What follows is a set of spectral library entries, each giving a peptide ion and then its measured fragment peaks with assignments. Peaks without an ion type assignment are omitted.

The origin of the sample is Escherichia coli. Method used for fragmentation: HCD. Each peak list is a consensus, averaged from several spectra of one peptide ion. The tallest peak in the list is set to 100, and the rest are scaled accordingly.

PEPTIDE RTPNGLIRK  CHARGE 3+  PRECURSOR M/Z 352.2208
84.082:33 <imm(K-NH3)>
86.097:100 <imm(L/I)>
129.103:38 <y1-H2O>
130.087:9 <y1-NH3>
147.114:14 <y1>
258.157:13 <b2>
303.215:4 <y2>
416.299:22 <y3>
526.276:12 <b5>
529.384:4 <y4>
586.408:5 <y5>
How sure: very high

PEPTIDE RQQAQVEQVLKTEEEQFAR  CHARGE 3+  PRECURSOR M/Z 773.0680
175.119:16 <y1>
228.135:5 <internal QV>
229.119:7 <internal VE>
230.114:4 <internal EQ-CO>
240.098:8 <internal EQ-H2O>
242.187:14 <internal LK>
258.109:9 <internal EQ>
306.665:5 <b5++>
356.200:6 <b6++>
420.721:14 <b7++>
428.214:4 <internal AQVE>
484.264:8 <b4>
484.750:12 <b8++>
521.284:11 <y4>
534.286:9 <b9++>
569.282:14 <y9++>
612.323:26 <b5>
625.823:6 <y10++>
650.328:13 <y5>
683.396:5 <a6>
705.398:6 <b12++>
711.393:28 <b6>
767.067:12 <prec-H2O+++>
767.400:21 <prec-NH3+++>
779.370:19 <y6>
840.434:33 <b7>
908.412:26 <y7>
968.493:44 <b8>
991.446:7 <y8-H2O>
1009.461:100 <y8>
1039.569:17 <a9>
1067.562:41 <b9>
1137.557:52 <y9>
1152.651:11 <a10>
1180.647:38 <b10>
1250.641:31 <y10>
1349.705:6 <y11>
How sure: very high

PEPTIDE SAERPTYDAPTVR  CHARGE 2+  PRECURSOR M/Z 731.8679
102.055:10 <imm(E)>
112.087:15 <imm(R-NH3)>
131.082:21 <a2>
136.076:16 <imm(Y)>
157.109:7 <y1-H2O>
158.093:13 <y1-NH3>
159.077:27 <b2>
171.114:10 <internal PT-CO>
175.119:84 <y1>
181.098:10 <internal PT-H2O>
199.108:14 <internal PT>
201.088:7 <internal AE>
257.160:11 <y2-NH3>
274.190:8 <y2>
288.121:8 <b3>
416.228:13 <a4>
444.219:34 <b4>
455.262:17 <y4-NH3>
460.707:11 <b8++>
472.290:14 <y4>
477.200:10 <internal PTYD>
543.325:100 <y5>
579.802:7 <y10-NH3++>
588.317:8 <y10++>
658.355:10 <y6>
723.359:31 <prec-NH3++>
821.413:14 <y7>
920.414:85 <b8>
922.465:9 <y8>
991.449:31 <b9>
1019.514:56 <y9>
How sure: very high

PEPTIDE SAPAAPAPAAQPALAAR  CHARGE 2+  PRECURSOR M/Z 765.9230
175.119:13 <y1>
228.135:3 <a3>
238.119:5 <b3-H2O>
256.130:5 <b3>
299.173:4 <a4>
309.155:17 <b4-H2O>
327.166:12 <b4>
370.208:6 <a5>
380.190:9 <b5-H2O>
398.203:9 <b5>
483.279:28 <y10++>
567.326:8 <y12++>
598.369:14 <y6>
797.462:6 <y8>
868.505:3 <y9>
965.552:37 <y10>
1133.643:100 <y12>
1204.669:4 <y13>
1205.688:3 <y13 iso1>
How sure: very high

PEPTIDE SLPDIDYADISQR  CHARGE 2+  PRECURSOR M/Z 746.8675
136.076:19 <imm(Y)>
158.093:3 <y1-NH3>
173.129:46 <a2>
175.119:22 <y1>
183.113:4 <b2-H2O>
185.092:21 <internal PD-CO>
201.124:17 <b2>
211.144:2 <internal LP>
213.087:100 <internal PD>
298.175:9 <b3>
299.173:3 <b3 iso1>
344.148:3 <internal DID>
390.209:20 <y3>
441.198:39 <internal PDID>
503.295:37 <y4>
618.321:25 <y5>
619.316:4 <y5 iso1>
637.802:6 <y11-H2O++>
646.811:25 <y11++>
689.358:43 <y6>
852.421:56 <y7>
967.449:76 <y8>
1080.533:38 <y9>
1195.559:28 <y10>
1292.615:27 <y11>
How sure: very high